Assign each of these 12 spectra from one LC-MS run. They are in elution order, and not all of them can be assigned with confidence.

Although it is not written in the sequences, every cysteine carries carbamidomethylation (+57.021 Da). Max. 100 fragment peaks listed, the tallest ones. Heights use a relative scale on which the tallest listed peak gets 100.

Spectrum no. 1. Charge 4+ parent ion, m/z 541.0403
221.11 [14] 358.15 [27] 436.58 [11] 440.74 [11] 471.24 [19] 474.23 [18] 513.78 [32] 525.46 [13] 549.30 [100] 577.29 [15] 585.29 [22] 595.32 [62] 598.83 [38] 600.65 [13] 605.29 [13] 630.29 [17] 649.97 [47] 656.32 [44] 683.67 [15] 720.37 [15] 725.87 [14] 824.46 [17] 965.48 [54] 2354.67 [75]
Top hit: FSKPYVDQVATTTKPHVDK
How sure: good, 90%
Alternatives: none
Modifications: none
Calculated monoisotopic mass: 2160.1215 Da
Precursor error: +4.9 ppm
Residues whose order the peaks leave open: F1-V6, D7-Q8, T13-K14, P15-K19
Ions assigned:
549.30,y10++
595.32,y5+
965.48,b8+
598.83,y11++
513.78,y9++
474.23,b8-H2O++
824.46,y7+
720.37,y13++

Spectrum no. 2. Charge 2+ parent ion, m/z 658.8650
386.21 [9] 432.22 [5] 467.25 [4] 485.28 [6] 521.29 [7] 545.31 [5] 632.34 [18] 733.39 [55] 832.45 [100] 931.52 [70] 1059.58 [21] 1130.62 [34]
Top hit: EKQSLVSELQR
How sure: good, 90%
Alternatives: none
Modifications: none
Calculated monoisotopic mass: 1315.7096 Da
Precursor error: +4.5 ppm
Residues whose order the peaks leave open: E1-K2, S4-V6, E8-R11
Ions assigned:
931.52,y8+
1059.58,y9+
632.34,y5+
386.21,b3+
521.29,y9-H2O++
545.31,y4+

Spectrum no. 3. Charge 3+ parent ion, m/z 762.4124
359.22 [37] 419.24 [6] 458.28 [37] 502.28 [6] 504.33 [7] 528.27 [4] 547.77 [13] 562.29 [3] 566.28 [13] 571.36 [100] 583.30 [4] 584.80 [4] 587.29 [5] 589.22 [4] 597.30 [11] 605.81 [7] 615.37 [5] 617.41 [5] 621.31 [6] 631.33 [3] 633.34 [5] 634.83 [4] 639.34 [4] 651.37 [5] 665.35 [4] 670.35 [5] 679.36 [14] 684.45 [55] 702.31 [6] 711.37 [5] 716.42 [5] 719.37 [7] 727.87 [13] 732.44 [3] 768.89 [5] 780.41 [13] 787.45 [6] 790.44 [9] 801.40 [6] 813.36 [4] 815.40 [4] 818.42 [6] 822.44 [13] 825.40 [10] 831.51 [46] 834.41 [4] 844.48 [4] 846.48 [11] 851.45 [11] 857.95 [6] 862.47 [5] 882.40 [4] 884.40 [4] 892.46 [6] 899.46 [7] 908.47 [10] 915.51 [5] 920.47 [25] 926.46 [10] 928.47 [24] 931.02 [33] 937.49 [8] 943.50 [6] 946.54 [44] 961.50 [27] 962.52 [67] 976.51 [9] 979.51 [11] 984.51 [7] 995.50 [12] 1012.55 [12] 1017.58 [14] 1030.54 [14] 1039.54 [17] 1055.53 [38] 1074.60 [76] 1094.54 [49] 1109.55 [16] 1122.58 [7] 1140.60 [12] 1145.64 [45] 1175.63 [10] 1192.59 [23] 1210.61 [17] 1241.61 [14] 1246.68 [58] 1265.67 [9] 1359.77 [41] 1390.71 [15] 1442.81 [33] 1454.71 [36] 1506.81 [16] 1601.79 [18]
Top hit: FNVPLAHM[Oxidation]ITAGADFIIVPSR
How sure: firm, 99%
Alternatives: none
Modifications: oxidation on M8
Calculated monoisotopic mass: 2284.2038 Da
Precursor error: +5.1 ppm
Residues whose order the peaks leave open: F1-L5, V18-P19, S20-R21
Ions assigned:
571.36,y5+
1074.60,y10+
1246.68,y12+
684.45,y6+
831.51,y7+
1145.64,y11+
946.54,y8+
1359.77,y13+
458.28,y4+
1454.71,b14+
1442.81,y14-CH4SO+
1601.79,b15+
1039.54,b9+
1506.81,y14+
1390.71,b14-CH4SO+
1017.58,y9+
679.36,internal PLAHM[Oxidation]I
727.87,b14++
822.44,y15++
566.28,internal PLAHM[Oxidation]
1140.60,b10+
1012.55,b19++
926.46,b8+
790.44,y15-CH4SO++
1122.58,b10-H2O+
419.24,internal PLAH
801.40,b15++
857.95,y16++
862.47,b8-CH4SO+
670.35,b13++
634.83,b12++
562.29,b10-NH3++

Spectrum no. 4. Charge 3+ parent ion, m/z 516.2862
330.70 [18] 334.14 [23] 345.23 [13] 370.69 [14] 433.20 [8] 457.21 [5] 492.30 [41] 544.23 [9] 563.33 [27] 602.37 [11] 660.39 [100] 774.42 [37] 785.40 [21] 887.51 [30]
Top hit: NLDFAVINPAFLGR
How sure: good, 90%
Alternatives: none
Modifications: none
Calculated monoisotopic mass: 1545.8304 Da
Precursor error: +4.1 ppm
Residues whose order the peaks leave open: N1-V6, F11-R14
Ions assigned:
660.39,y6+
492.30,y4+
774.42,y7+
887.51,y8+
563.33,y5+
334.14,internal DFA
330.70,y6++
544.23,b5-NH3+

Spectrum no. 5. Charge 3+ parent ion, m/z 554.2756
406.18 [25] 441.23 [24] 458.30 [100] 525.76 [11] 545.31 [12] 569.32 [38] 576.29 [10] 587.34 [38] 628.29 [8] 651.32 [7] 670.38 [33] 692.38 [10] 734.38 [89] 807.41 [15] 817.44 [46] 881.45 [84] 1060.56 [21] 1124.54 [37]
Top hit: EFFLGWFM[Oxidation]EPLTK
How sure: good, 90%
Alternatives: none
Modifications: oxidation on M8
Calculated monoisotopic mass: 1659.8007 Da
Precursor error: +2.6 ppm
Residues whose order the peaks leave open: E1-L4, G5-W6, P10-K13
Ions assigned:
458.30,y4+
734.38,y6+
881.45,y7+
817.44,y7-CH4SO+
587.34,y5+
1124.54,y9+
670.38,y6-CH4SO+
406.18,b3-H2O+
441.23,y7++
1060.56,y9-CH4SO+
525.76,y8-NH3++
576.29,b5-H2O+

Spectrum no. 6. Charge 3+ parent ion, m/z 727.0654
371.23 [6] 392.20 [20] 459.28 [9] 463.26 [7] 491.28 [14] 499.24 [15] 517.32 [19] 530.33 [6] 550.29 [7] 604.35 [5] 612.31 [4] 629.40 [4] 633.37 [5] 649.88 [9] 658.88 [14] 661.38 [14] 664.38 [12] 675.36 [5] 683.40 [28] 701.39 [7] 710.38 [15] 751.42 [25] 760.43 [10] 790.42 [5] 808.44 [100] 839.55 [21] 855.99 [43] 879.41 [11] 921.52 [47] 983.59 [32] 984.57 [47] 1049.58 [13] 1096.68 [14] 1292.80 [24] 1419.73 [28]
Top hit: LGVPFFVPSWQIGSFGAITR
How sure: good, 90%
Alternatives: none
Modifications: none
Calculated monoisotopic mass: 2178.1626 Da
Precursor error: +5.4 ppm
Residues whose order the peaks leave open: L1-F6, P8-W10, G16-R20
Ions assigned:
808.44,y8+
921.52,y9+
1419.73,y13+
751.42,y7+
517.32,y5+
710.38,y13++
499.24,internal PSWQ
661.38,b6+
1049.58,y10+
664.38,y6+
760.43,b7+
675.36,internal PFFVPS
790.42,y8-H2O+

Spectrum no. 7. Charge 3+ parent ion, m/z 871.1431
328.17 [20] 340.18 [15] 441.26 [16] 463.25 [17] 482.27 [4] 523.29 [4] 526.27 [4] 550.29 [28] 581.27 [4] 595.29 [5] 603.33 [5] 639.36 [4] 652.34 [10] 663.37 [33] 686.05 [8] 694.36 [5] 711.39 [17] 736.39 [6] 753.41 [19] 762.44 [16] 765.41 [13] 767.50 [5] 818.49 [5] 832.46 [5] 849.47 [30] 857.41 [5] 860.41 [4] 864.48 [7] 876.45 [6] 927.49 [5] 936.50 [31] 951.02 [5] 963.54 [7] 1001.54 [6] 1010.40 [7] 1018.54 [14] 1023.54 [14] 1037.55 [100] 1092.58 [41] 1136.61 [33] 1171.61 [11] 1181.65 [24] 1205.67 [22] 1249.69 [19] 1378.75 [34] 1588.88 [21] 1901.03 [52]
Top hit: NGVPVMLPTNPIELVTSSVLSTQSK
How sure: firm, 99%
Alternatives: none
Modifications: none
Calculated monoisotopic mass: 2610.3939 Da
Precursor error: +5.2 ppm
Residues whose order the peaks leave open: N1-L7, P8-N10, P11-I12, T22-K25
Ions assigned:
1037.55,y10+
1901.03,y18+
1378.75,y13+
1136.61,y11+
663.37,y6+
936.50,y9+
849.47,y8+
550.29,y5+
1588.88,y15+
328.17,internal PVM
1249.69,y12+
463.25,y4+
711.39,b7+
441.26,internal PVML
762.44,y7+
1023.54,b10+
652.34,internal PTNPIE
694.36,b7-NH3+
951.02,y18++
581.27,b6-NH3+
523.29,internal PTNPI
639.36,internal PVMLPT

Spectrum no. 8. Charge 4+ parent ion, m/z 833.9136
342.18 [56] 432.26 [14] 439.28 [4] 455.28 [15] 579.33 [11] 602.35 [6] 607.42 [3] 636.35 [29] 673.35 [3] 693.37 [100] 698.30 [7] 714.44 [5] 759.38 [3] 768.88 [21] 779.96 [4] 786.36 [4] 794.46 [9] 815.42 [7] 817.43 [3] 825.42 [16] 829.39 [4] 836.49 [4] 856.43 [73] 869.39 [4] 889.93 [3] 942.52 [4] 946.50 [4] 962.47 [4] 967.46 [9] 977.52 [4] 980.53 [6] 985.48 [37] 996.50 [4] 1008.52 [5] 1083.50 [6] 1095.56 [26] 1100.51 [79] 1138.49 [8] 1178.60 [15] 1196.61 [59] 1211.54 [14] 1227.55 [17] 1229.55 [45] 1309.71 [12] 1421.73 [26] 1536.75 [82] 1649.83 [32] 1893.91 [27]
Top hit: NNIIPLVTVFHWDTPQDLEDEYGGFLSGR
How sure: good, 90%
Alternatives: none
Modifications: none
Calculated monoisotopic mass: 3331.6150 Da
Precursor error: +3.1 ppm
Residues whose order the peaks leave open: N1-I3, I4-L18, L26-R29
Ions assigned:
693.37,y7+
1100.51,y10+
856.43,y8+
342.18,b3+
1229.55,y11+
985.48,y9+
636.35,y6+
432.26,y4+
1211.54,y11-H2O+
579.33,y5+
967.46,y9-H2O+
698.30,internal PQDLED
817.43,b14-NH3++

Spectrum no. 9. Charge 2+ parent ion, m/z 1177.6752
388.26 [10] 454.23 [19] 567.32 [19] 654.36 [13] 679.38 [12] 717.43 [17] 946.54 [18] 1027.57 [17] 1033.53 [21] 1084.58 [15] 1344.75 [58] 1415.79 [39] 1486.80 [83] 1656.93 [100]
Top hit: AAELSILGLAAGTLQGSLSNVLAGK
How sure: tentative, 60%
Alternatives: none of these [tentative, 40%]
Ions assigned:
1656.93,y18+
1344.75,y14+
1415.79,y15+
454.23,b5-H2O+
388.26,y4+

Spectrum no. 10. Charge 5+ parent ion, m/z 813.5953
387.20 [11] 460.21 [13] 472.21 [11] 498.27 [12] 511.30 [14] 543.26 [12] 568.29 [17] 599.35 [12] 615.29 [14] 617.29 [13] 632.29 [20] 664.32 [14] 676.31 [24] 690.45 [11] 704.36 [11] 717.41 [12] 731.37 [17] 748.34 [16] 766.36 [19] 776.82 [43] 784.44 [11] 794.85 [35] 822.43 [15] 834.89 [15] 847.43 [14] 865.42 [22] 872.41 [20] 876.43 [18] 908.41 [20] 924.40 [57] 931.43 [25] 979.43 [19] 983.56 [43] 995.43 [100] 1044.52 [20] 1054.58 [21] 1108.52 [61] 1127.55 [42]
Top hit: GAMEYTIVVAETADSPATLQYLAPYTGAALAEYFM[Oxidation]YR
How sure: tentative, 60%
Alternatives: none of these [tentative, 40%]
Ions assigned:
995.43,y7+
1108.52,y8+
924.40,y6+
931.43,y7-CH4SO+
865.42,b8+
632.29,y4+
1044.52,y8-CH4SO+
766.36,b7+
568.29,y4-CH4SO+
748.34,b7-H2O+
834.89,y14++
617.29,y10-NH3++

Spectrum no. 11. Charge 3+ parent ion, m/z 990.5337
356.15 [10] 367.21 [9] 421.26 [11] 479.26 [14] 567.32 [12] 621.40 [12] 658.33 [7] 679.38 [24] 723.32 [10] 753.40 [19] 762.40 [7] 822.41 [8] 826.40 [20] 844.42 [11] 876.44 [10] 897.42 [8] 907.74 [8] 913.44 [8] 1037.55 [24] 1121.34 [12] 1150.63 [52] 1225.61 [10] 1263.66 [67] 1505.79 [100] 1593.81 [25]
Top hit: VAGDGILMSPPLIISPEEIDELISIYGK
How sure: tentative, 60%
Alternatives: none of these [tentative, 40%]
Ions assigned:
1505.79,y13+
1150.63,y10+
1037.55,y9+
826.40,b9-H2O+
753.40,y13++
621.40,internal PPLIIS
567.32,y5+
844.42,b9+

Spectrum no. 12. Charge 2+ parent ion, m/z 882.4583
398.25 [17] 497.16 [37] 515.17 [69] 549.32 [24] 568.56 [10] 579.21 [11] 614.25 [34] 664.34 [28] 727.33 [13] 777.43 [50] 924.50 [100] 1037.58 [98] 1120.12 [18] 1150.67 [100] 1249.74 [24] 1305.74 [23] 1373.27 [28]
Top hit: INPECLKKFADTAEK
How sure: tentative, 60%
Alternatives: none of these [tentative, 40%]
Ions assigned:
1150.67,y10+
1037.58,y9+
614.25,b5+
727.33,b6+

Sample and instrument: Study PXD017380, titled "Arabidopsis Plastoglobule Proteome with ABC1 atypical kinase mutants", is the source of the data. In terms of species, the sample is from Arabidopsis thaliana. The sample: strain: Col-0; time: 2.5 weeks growth; medium: soil, 16 hour photoperiod. The proteins underwent trypsin digestion. Mass spectrometer: Q Exactive.